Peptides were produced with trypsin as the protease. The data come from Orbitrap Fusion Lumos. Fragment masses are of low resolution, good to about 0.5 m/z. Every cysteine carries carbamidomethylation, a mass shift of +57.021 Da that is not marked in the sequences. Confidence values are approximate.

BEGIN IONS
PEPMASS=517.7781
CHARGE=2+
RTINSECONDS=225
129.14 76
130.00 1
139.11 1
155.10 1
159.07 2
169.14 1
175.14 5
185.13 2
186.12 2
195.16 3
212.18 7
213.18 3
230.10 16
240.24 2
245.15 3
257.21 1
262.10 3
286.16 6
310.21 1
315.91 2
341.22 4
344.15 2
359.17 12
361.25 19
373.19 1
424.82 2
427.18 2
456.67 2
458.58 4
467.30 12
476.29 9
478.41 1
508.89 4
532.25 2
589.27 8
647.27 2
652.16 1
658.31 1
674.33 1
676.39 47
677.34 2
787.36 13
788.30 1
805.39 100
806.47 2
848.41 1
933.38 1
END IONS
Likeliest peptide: TKESLDVSR, 99%
Modifications: none
Formula: C42H75N13O17
Theoretical neutral mass: 1033.5404 Da
Matched intensity: 69%
Cleavages seen: 8 of 8
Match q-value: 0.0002
Neutral mass: 1033.542 Da
Order not shown by the fragments: none
Fragment assignments: 175.14 -> y1, 212.18 -> b2-H2O, 230.10 -> b2, 245.15 -> y2-NH3, 262.10 -> y2, 286.16 -> y5-H2O^2, 341.22 -> b3-H2O, 359.17 -> b3, 361.25 -> y3, 467.30 -> y8^2, 476.29 -> y4, 508.89 -> prec-H2O^2, 589.27 -> y5, 674.33 -> b6, 676.39 -> y6, 677.34 -> y6 isotope, 787.36 -> y7-H2O, 788.30 -> y7-H2O isotope, 805.39 -> y7, 806.47 -> y7 isotope